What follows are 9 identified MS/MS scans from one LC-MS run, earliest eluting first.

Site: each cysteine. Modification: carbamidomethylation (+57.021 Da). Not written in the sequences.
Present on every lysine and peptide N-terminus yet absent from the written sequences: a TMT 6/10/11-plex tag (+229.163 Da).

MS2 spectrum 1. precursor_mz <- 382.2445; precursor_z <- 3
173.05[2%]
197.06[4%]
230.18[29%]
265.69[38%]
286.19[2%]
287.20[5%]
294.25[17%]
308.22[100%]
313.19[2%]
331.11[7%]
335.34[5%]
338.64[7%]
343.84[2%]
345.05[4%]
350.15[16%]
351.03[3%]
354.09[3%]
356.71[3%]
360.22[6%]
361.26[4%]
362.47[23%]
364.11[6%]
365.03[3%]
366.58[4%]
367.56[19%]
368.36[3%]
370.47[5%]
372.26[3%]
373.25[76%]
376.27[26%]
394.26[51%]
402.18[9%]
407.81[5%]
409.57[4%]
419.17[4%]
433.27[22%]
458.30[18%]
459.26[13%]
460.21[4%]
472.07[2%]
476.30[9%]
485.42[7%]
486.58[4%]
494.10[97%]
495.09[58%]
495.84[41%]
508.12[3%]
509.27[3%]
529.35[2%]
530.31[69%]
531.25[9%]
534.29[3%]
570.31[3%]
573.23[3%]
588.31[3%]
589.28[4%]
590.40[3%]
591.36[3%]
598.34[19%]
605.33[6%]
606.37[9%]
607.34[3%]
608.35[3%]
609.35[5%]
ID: TAGRPGK (prob. 99%)
Monoisotopic mass: 1143.7130 Da
Observed mass: 1143.712 Da
Peak identities:
173.05[2%] "?"
197.06[4%] "?"
230.18[29%] "?"
265.69[38%] "y3++"
286.19[2%] "?"
287.20[5%] "?"
294.25[17%] "?"
308.22[100%] "b4++"
313.19[2%] "?"
331.11[7%] "b1"
335.34[5%] "?"
338.64[7%] "?"
343.84[2%] "?"
345.05[4%] "?"
350.15[16%] "?"
351.03[3%] "?"
354.09[3%] "?"
356.71[3%] "?"
360.22[6%] "?"
361.26[4%] "?"
362.47[23%] "?"
364.11[6%] "?"
365.03[3%] "?"
366.58[4%] "?"
367.56[19%] "?"
368.36[3%] "?"
370.47[5%] "?"
372.26[3%] "y5++"
373.25[76%] "?"
376.27[26%] "y1"
394.26[51%] "?"
402.18[9%] "b2"
407.81[5%] "?"
409.57[4%] "?"
419.17[4%] "?"
433.27[22%] "y2"
458.30[18%] "?"
459.26[13%] "?"
460.21[4%] "?"
472.07[2%] "?"
476.30[9%] "?"
485.42[7%] "?"
486.58[4%] "?"
494.10[97%] "?"
495.09[58%] "?"
495.84[41%] "?"
508.12[3%] "?"
509.27[3%] "?"
529.35[2%] "?"
530.31[69%] "y3"
531.25[9%] "y3 iso1"
534.29[3%] "?"
570.31[3%] "?"
573.23[3%] "?"
588.31[3%] "?"
589.28[4%] "?"
590.40[3%] "?"
591.36[3%] "?"
598.34[19%] "b4-NH3"
605.33[6%] "?"
606.37[9%] "?"
607.34[3%] "?"
608.35[3%] "?"
609.35[5%] "?"

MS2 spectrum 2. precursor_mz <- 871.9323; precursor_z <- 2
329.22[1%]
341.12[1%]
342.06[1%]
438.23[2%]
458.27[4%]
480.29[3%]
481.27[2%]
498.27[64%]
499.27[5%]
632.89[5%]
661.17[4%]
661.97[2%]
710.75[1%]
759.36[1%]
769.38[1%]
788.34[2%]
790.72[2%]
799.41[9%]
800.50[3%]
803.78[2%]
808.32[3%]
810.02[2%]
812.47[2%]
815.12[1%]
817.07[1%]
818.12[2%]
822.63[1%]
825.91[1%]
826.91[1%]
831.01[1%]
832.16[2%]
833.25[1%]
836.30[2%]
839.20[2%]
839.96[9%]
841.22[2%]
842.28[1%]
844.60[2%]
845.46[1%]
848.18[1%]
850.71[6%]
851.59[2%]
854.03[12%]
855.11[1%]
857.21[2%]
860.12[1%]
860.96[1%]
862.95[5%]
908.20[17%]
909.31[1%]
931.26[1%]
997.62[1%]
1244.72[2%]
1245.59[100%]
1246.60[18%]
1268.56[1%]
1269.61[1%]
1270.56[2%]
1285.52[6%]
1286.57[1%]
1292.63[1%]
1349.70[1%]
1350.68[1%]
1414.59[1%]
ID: VEPSGITCGDPPER (prob. 90%)
Monoisotopic mass: 1741.8508 Da
Observed mass: 1741.850 Da
Peak identities:
329.22[1%] "?"
341.12[1%] "?"
342.06[1%] "?"
438.23[2%] "?"
458.27[4%] "b2"
480.29[3%] "y4-H2O"
481.27[2%] "?"
498.27[64%] "y4"
499.27[5%] "y4 iso1"
632.89[5%] "?"
661.17[4%] "?"
661.97[2%] "?"
710.75[1%] "?"
759.36[1%] "?"
769.38[1%] "?"
788.34[2%] "?"
790.72[2%] "?"
799.41[9%] "?"
800.50[3%] "?"
803.78[2%] "?"
808.32[3%] "?"
810.02[2%] "?"
812.47[2%] "b6"
815.12[1%] "?"
817.07[1%] "?"
818.12[2%] "?"
822.63[1%] "?"
825.91[1%] "?"
826.91[1%] "?"
831.01[1%] "?"
832.16[2%] "?"
833.25[1%] "?"
836.30[2%] "?"
839.20[2%] "?"
839.96[9%] "?"
841.22[2%] "?"
842.28[1%] "?"
844.60[2%] "?"
845.46[1%] "?"
848.18[1%] "?"
850.71[6%] "?"
851.59[2%] "?"
854.03[12%] "?"
855.11[1%] "?"
857.21[2%] "?"
860.12[1%] "?"
860.96[1%] "?"
862.95[5%] "p-H2O++"
908.20[17%] "?"
909.31[1%] "?"
931.26[1%] "?"
997.62[1%] "?"
1244.72[2%] "?"
1245.59[100%] "b10"
1246.60[18%] "b10 iso1"
1268.56[1%] "?"
1269.61[1%] "?"
1270.56[2%] "?"
1285.52[6%] "y12"
1286.57[1%] "y12 iso1"
1292.63[1%] "?"
1349.70[1%] "?"
1350.68[1%] "?"
1414.59[1%] "?"

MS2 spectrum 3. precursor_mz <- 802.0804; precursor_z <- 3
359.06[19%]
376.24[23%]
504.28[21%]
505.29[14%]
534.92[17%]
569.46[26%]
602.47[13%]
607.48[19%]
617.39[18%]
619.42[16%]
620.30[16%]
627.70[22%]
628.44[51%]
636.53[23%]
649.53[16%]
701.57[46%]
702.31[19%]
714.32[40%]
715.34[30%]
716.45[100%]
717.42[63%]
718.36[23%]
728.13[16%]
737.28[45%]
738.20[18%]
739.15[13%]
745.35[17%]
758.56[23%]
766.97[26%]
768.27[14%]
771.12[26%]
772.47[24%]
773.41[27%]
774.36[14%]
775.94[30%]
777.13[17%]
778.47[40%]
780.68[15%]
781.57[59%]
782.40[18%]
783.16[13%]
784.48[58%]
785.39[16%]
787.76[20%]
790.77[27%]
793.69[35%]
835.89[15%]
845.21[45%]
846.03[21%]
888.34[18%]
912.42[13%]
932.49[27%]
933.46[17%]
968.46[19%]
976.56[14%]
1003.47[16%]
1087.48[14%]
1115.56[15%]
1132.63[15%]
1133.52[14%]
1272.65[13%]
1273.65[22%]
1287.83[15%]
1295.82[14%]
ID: SPTAQSPTSSVEAESPDQK (prob. 90%)
Monoisotopic mass: 2403.2171 Da
Observed mass: 2403.219 Da
Peak identities:
359.06[19%] "?"
376.24[23%] "y1"
504.28[21%] "y2"
505.29[14%] "?"
534.92[17%] "?"
569.46[26%] "?"
602.47[13%] "?"
607.48[19%] "?"
617.39[18%] "?"
619.42[16%] "y3"
620.30[16%] "?"
627.70[22%] "?"
628.44[51%] "?"
636.53[23%] "?"
649.53[16%] "?"
701.57[46%] "b12++"
702.31[19%] "?"
714.32[40%] "b5"
715.34[30%] "?"
716.45[100%] "y4"
717.42[63%] "?"
718.36[23%] "?"
728.13[16%] "?"
737.28[45%] "b13++"
738.20[18%] "?"
739.15[13%] "?"
745.35[17%] "?"
758.56[23%] "?"
766.97[26%] "?"
768.27[14%] "?"
771.12[26%] "?"
772.47[24%] "?"
773.41[27%] "?"
774.36[14%] "?"
775.94[30%] "?"
777.13[17%] "?"
778.47[40%] "?"
780.68[15%] "?"
781.57[59%] "?"
782.40[18%] "?"
783.16[13%] "?"
784.48[58%] "b6-NH3"
785.39[16%] "b6-NH3 iso1"
787.76[20%] "?"
790.77[27%] "?"
793.69[35%] "?"
835.89[15%] "?"
845.21[45%] "b15++"
846.03[21%] "?"
888.34[18%] "?"
912.42[13%] "?"
932.49[27%] "y6"
933.46[17%] "y6 iso1"
968.46[19%] "?"
976.56[14%] "?"
1003.47[16%] "y7"
1087.48[14%] "?"
1115.56[15%] "y8-NH3"
1132.63[15%] "y8"
1133.52[14%] "y8 iso1"
1272.65[13%] "b11"
1273.65[22%] "?"
1287.83[15%] "?"
1295.82[14%] "?"

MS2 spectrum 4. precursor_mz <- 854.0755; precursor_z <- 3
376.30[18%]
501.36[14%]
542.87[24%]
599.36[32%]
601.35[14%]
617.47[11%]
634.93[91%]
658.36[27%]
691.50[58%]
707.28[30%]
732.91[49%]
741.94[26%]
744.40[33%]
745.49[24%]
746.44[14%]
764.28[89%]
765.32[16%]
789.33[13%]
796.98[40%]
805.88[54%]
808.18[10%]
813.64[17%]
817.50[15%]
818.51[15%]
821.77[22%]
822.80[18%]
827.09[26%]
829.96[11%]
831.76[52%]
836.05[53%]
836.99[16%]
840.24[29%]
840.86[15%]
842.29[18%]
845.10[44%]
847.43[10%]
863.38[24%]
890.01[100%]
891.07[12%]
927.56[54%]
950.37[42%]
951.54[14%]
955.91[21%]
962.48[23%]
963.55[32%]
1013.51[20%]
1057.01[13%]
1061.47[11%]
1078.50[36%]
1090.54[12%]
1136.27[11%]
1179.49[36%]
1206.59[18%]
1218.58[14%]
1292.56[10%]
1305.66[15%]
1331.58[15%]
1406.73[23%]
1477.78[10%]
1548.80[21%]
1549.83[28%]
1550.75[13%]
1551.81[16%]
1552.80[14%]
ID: EHM(+15.99)PSQELALTQSVGGDSSADR (prob. 99%)
Monoisotopic mass: 2559.2074 Da
Observed mass: 2559.205 Da
Peak identities:
376.30[18%] "?"
501.36[14%] "?"
542.87[24%] "b7++"
599.36[32%] "b8++"
601.35[14%] "?"
617.47[11%] "?"
634.93[91%] "b9++"
658.36[27%] "?"
691.50[58%] "b10++"
707.28[30%] "y7"
732.91[49%] "b11-H2O++"
741.94[26%] "b11++"
744.40[33%] "?"
745.49[24%] "?"
746.44[14%] "?"
764.28[89%] "y8"
765.32[16%] "y8 iso1"
789.33[13%] "?"
796.98[40%] "b12-H2O++"
805.88[54%] "b12++"
808.18[10%] "?"
813.64[17%] "?"
817.50[15%] "?"
818.51[15%] "?"
821.77[22%] "?"
822.80[18%] "?"
827.09[26%] "?"
829.96[11%] "?"
831.76[52%] "?"
836.05[53%] "?"
836.99[16%] "?"
840.24[29%] "?"
840.86[15%] "b13-NH3++ or b13-H2O++"
842.29[18%] "?"
845.10[44%] "?"
847.43[10%] "?"
863.38[24%] "y9"
890.01[100%] "b14-H2O++"
891.07[12%] "?"
927.56[54%] "b15++"
950.37[42%] "y10"
951.54[14%] "y10 iso1"
955.91[21%] "b16++"
962.48[23%] "?"
963.55[32%] "?"
1013.51[20%] "b17++"
1057.01[13%] "b18++"
1061.47[11%] "?"
1078.50[36%] "y11"
1090.54[12%] "?"
1136.27[11%] "b20++"
1179.49[36%] "y12"
1206.59[18%] "?"
1218.58[14%] "?"
1292.56[10%] "y13"
1305.66[15%] "?"
1331.58[15%] "?"
1406.73[23%] "?"
1477.78[10%] "?"
1548.80[21%] "?"
1549.83[28%] "?"
1550.75[13%] "?"
1551.81[16%] "?"
1552.80[14%] "?"

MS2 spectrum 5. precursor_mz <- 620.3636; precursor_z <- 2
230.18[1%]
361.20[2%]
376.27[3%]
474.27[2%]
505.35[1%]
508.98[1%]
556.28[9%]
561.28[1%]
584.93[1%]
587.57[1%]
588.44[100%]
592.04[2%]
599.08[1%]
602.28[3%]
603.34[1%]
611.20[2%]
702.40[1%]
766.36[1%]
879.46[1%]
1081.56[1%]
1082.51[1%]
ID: MLSGM(+15.99)VK (prob. 90%)
Monoisotopic mass: 1238.7132 Da
Observed mass: 1238.713 Da
Peak identities:
230.18[1%] "?"
361.20[2%] "b1"
376.27[3%] "y1"
474.27[2%] "b2"
505.35[1%] "?"
508.98[1%] "?"
556.28[9%] "?"
561.28[1%] "b3"
584.93[1%] "?"
587.57[1%] "?"
588.44[100%] "?"
592.04[2%] "?"
599.08[1%] "?"
602.28[3%] "?"
603.34[1%] "?"
611.20[2%] "p-H2O++"
702.40[1%] "?"
766.36[1%] "?"
879.46[1%] "?"
1081.56[1%] "?"
1082.51[1%] "?"

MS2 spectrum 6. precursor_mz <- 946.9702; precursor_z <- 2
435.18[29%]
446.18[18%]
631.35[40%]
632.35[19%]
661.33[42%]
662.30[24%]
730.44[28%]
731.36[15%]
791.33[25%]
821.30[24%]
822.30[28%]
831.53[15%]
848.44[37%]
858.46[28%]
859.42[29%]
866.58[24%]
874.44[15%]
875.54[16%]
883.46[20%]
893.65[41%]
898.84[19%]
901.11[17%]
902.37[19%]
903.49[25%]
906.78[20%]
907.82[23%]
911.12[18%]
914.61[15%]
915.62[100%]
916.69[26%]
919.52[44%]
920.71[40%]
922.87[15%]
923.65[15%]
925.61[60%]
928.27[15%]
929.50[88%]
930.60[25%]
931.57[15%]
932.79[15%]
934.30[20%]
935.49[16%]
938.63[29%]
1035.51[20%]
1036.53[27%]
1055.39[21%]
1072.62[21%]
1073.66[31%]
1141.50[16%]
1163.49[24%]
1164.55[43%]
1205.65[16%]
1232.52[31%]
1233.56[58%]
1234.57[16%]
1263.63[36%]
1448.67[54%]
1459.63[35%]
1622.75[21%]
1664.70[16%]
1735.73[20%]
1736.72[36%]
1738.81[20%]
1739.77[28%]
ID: SEGQVQTLCPEYPR (prob. 99%)
Monoisotopic mass: 1891.9301 Da
Observed mass: 1891.926 Da
Peak identities:
435.18[29%] "y3"
446.18[18%] "b2"
631.35[40%] "b4"
632.35[19%] "b4 iso1"
661.33[42%] "y5"
662.30[24%] "y5 iso1"
730.44[28%] "b5"
731.36[15%] "b5 iso1"
791.33[25%] "?"
821.30[24%] "y6"
822.30[28%] "?"
831.53[15%] "?"
848.44[37%] "?"
858.46[28%] "b6"
859.42[29%] "?"
866.58[24%] "?"
874.44[15%] "?"
875.54[16%] "?"
883.46[20%] "?"
893.65[41%] "?"
898.84[19%] "?"
901.11[17%] "?"
902.37[19%] "?"
903.49[25%] "?"
906.78[20%] "?"
907.82[23%] "?"
911.12[18%] "?"
914.61[15%] "?"
915.62[100%] "?"
916.69[26%] "?"
919.52[44%] "?"
920.71[40%] "?"
922.87[15%] "?"
923.65[15%] "?"
925.61[60%] "?"
928.27[15%] "?"
929.50[88%] "?"
930.60[25%] "?"
931.57[15%] "?"
932.79[15%] "?"
934.30[20%] "y7"
935.49[16%] "?"
938.63[29%] "?"
1035.51[20%] "y8"
1036.53[27%] "?"
1055.39[21%] "?"
1072.62[21%] "b8"
1073.66[31%] "?"
1141.50[16%] "?"
1163.49[24%] "y9"
1164.55[43%] "?"
1205.65[16%] "?"
1232.52[31%] "b9"
1233.56[58%] "?"
1234.57[16%] "?"
1263.63[36%] "?"
1448.67[54%] "?"
1459.63[35%] "?"
1622.75[21%] "?"
1664.70[16%] "?"
1735.73[20%] "?"
1736.72[36%] "?"
1738.81[20%] "?"
1739.77[28%] "?"

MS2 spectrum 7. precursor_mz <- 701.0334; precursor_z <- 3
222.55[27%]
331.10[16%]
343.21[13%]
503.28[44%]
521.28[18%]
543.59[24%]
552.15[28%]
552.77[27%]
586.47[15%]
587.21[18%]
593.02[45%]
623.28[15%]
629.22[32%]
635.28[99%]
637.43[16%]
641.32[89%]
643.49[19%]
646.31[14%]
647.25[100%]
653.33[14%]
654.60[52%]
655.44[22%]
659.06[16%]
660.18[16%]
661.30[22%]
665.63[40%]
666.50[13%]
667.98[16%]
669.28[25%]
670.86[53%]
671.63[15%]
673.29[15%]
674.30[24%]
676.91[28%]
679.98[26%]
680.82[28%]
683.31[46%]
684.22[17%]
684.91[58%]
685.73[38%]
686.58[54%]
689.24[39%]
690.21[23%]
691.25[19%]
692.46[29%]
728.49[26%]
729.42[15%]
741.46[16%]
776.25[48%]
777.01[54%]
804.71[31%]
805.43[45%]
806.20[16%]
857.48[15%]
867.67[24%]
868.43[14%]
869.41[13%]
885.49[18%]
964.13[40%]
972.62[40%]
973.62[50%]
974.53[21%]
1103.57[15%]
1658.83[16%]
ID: LCPQCNTITAPGDLRR (prob. 90%)
Monoisotopic mass: 2100.0771 Da
Observed mass: 2100.078 Da
Peak identities:
222.55[27%] "?"
331.10[16%] "y2"
343.21[13%] "b1"
503.28[44%] "b2"
521.28[18%] "?"
543.59[24%] "?"
552.15[28%] "?"
552.77[27%] "?"
586.47[15%] "?"
587.21[18%] "y15+++"
593.02[45%] "?"
623.28[15%] "?"
629.22[32%] "?"
635.28[99%] "?"
637.43[16%] "?"
641.32[89%] "?"
643.49[19%] "?"
646.31[14%] "?"
647.25[100%] "?"
653.33[14%] "?"
654.60[52%] "?"
655.44[22%] "?"
659.06[16%] "?"
660.18[16%] "?"
661.30[22%] "?"
665.63[40%] "?"
666.50[13%] "?"
667.98[16%] "?"
669.28[25%] "?"
670.86[53%] "?"
671.63[15%] "?"
673.29[15%] "?"
674.30[24%] "?"
676.91[28%] "?"
679.98[26%] "?"
680.82[28%] "?"
683.31[46%] "?"
684.22[17%] "?"
684.91[58%] "?"
685.73[38%] "?"
686.58[54%] "?"
689.24[39%] "?"
690.21[23%] "?"
691.25[19%] "?"
692.46[29%] "?"
728.49[26%] "b4"
729.42[15%] "b4 iso1"
741.46[16%] "?"
776.25[48%] "?"
777.01[54%] "?"
804.71[31%] "?"
805.43[45%] "?"
806.20[16%] "?"
857.48[15%] "?"
867.67[24%] "?"
868.43[14%] "?"
869.41[13%] "?"
885.49[18%] "y8"
964.13[40%] "b15++"
972.62[40%] "?"
973.62[50%] "?"
974.53[21%] "?"
1103.57[15%] "b7"
1658.83[16%] "?"

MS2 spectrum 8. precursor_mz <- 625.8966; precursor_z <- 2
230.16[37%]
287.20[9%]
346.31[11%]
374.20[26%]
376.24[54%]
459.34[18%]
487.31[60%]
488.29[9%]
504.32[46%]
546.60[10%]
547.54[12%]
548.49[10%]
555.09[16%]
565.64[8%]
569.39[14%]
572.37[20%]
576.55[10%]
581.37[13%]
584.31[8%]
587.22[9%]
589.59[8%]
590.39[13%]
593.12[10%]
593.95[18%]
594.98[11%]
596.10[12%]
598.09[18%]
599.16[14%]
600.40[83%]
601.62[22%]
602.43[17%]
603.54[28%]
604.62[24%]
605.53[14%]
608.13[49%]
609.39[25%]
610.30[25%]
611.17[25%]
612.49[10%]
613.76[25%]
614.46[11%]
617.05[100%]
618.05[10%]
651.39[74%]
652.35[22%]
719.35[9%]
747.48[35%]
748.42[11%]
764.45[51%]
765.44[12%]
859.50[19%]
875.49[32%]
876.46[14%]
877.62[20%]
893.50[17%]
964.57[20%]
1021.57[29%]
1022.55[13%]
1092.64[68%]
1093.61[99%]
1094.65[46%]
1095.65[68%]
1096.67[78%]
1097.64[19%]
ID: GSLLFQK (prob. 99%)
Monoisotopic mass: 1249.7800 Da
Observed mass: 1249.779 Da
Peak identities:
230.16[37%] "?"
287.20[9%] "b1"
346.31[11%] "a2"
374.20[26%] "b2"
376.24[54%] "y1"
459.34[18%] "a3"
487.31[60%] "b3"
488.29[9%] "b3 iso1"
504.32[46%] "y2"
546.60[10%] "?"
547.54[12%] "?"
548.49[10%] "?"
555.09[16%] "?"
565.64[8%] "?"
569.39[14%] "?"
572.37[20%] "a4"
576.55[10%] "?"
581.37[13%] "?"
584.31[8%] "?"
587.22[9%] "?"
589.59[8%] "?"
590.39[13%] "?"
593.12[10%] "?"
593.95[18%] "?"
594.98[11%] "?"
596.10[12%] "?"
598.09[18%] "?"
599.16[14%] "?"
600.40[83%] "b4"
601.62[22%] "?"
602.43[17%] "?"
603.54[28%] "?"
604.62[24%] "?"
605.53[14%] "?"
608.13[49%] "?"
609.39[25%] "?"
610.30[25%] "?"
611.17[25%] "?"
612.49[10%] "?"
613.76[25%] "?"
614.46[11%] "?"
617.05[100%] "p-H2O++"
618.05[10%] "?"
651.39[74%] "y3"
652.35[22%] "y3 iso1"
719.35[9%] "?"
747.48[35%] "b5"
748.42[11%] "b5 iso1"
764.45[51%] "y4"
765.44[12%] "y4 iso1"
859.50[19%] "?"
875.49[32%] "b6"
876.46[14%] "b6 iso1"
877.62[20%] "y5"
893.50[17%] "?"
964.57[20%] "y6"
1021.57[29%] "?"
1022.55[13%] "?"
1092.64[68%] "?"
1093.61[99%] "?"
1094.65[46%] "?"
1095.65[68%] "?"
1096.67[78%] "?"
1097.64[19%] "?"

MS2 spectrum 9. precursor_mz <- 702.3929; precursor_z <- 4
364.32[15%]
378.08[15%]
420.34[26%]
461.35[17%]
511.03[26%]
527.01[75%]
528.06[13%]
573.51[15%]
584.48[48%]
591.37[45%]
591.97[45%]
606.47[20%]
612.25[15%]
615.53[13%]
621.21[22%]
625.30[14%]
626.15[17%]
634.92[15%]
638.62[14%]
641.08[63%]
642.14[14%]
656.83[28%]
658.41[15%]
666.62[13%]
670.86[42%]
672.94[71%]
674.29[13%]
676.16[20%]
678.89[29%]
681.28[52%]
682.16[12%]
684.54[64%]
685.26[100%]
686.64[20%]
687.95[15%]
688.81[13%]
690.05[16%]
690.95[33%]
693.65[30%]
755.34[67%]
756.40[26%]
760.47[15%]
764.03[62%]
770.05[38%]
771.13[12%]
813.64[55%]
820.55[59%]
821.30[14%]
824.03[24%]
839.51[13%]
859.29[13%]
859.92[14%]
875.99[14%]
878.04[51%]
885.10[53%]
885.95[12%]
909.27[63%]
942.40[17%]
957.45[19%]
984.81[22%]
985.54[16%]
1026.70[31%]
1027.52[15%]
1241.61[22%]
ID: AHFGLPSVETEEVEGRPPIGVK (prob. 90%)
Monoisotopic mass: 2805.5431 Da
Observed mass: 2805.542 Da
Peak identities:
364.32[15%] "?"
378.08[15%] "?"
420.34[26%] "b2-H2O or y6++"
461.35[17%] "?"
511.03[26%] "?"
527.01[75%] "y8++"
528.06[13%] "?"
573.51[15%] "?"
584.48[48%] "b9++"
591.37[45%] "y9++"
591.97[45%] "?"
606.47[20%] "?"
612.25[15%] "?"
615.53[13%] "?"
621.21[22%] "?"
625.30[14%] "?"
626.15[17%] "?"
634.92[15%] "b10++"
638.62[14%] "?"
641.08[63%] "y10++"
642.14[14%] "?"
656.83[28%] "b16+++"
658.41[15%] "?"
666.62[13%] "?"
670.86[42%] "?"
672.94[71%] "?"
674.29[13%] "?"
676.16[20%] "?"
678.89[29%] "?"
681.28[52%] "?"
682.16[12%] "?"
684.54[64%] "?"
685.26[100%] "?"
686.64[20%] "?"
687.95[15%] "?"
688.81[13%] "?"
690.05[16%] "?"
690.95[33%] "?"
693.65[30%] "?"
755.34[67%] "b5"
756.40[26%] "b5 iso1"
760.47[15%] "?"
764.03[62%] "b12++"
770.05[38%] "y12++"
771.13[12%] "?"
813.64[55%] "b13++"
820.55[59%] "y13++"
821.30[14%] "?"
824.03[24%] "?"
839.51[13%] "y6"
859.29[13%] "?"
859.92[14%] "?"
875.99[14%] "?"
878.04[51%] "b14++"
885.10[53%] "y14++"
885.95[12%] "?"
909.27[63%] "?"
942.40[17%] "?"
957.45[19%] "?"
984.81[22%] "b16++"
985.54[16%] "?"
1026.70[31%] "y17++"
1027.52[15%] "?"
1241.61[22%] "?"

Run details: Species: Mus musculus. The study tests whether alternative complement pathway factor B (Cfb) is needed for sub-RPE deposit formation in Efemp1 R345W knock-in mice, a model with features of age-related macular degeneration. Eye proteomes from aged mice of different genotypes were compared by TMT11 multiplexed quantitative proteomics. All runs are fractions of one pooled labelled sample. Whole eyes minus lens; reduction, alkylation, ethanol-chloroform precipitation, trypsin digestion, TMT11 labelling, pooled, high-pH reversed-phase fractionation into 12 fractions, SPS-MS3 on Orbitrap Fusion Lumos. The peptides result from digestion with trypsin. Fragmentation by CID; spectra measured on Orbitrap Fusion Lumos. Low-resolution MS/MS; allow 0.5 m/z on fragment masses.